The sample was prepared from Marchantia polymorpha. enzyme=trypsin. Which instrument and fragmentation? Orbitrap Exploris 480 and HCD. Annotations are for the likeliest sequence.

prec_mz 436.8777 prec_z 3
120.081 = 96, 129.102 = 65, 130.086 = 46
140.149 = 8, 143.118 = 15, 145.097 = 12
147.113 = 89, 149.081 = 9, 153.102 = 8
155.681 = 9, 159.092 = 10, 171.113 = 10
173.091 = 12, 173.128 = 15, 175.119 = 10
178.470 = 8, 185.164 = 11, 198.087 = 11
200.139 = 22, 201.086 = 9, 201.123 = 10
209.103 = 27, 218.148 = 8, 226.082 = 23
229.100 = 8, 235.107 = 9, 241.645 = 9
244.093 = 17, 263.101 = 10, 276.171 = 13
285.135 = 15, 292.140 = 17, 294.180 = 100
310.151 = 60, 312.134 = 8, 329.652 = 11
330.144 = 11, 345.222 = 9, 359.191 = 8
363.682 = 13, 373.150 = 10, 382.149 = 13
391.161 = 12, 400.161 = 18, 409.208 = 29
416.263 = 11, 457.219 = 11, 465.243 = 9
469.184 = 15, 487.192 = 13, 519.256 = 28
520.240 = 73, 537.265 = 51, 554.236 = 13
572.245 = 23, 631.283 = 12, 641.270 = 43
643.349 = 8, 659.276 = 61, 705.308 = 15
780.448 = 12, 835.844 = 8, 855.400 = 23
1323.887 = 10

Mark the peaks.
294.180 = y2 | 120.081 = immonium F | 147.113 = y1 | 520.240 = y4-NH3 | 129.102 = y1-H2O | 659.276 = b6 | 310.151 = b3 | 537.265 = y4 | 130.086 = y1-NH3 | 641.270 = b6-H2O | 409.208 = y3 | 519.256 = y4-H2O | 209.103 = AH internal | 572.245 = b5 | 400.161 = HFD internal | 292.140 = b3-H2O | 244.093 = QD internal | 173.128 = SI-CO internal | 285.135 = HF internal | 554.236 = b5-H2O | 487.192 = HFDS internal | 276.171 = y2-H2O | 391.161 = QDF internal | 631.283 = a6 | 173.091 = b2 | 145.097 = a2 | 330.144 = b6++ | 457.219 = b4 | 201.123 = SI internal | 263.101 = FD internal | 235.107 = FD-CO internal

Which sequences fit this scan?
#1 TAHFDSIQDFK: 0.99

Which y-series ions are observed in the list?
y1, y2, y3 and y4.

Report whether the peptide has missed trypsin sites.
Missed sites: 0.

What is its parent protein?
Lipoxygenase (AXG93_223s1240, A0A176W5H8), residues 406 to 416 (shared; other genes: 1).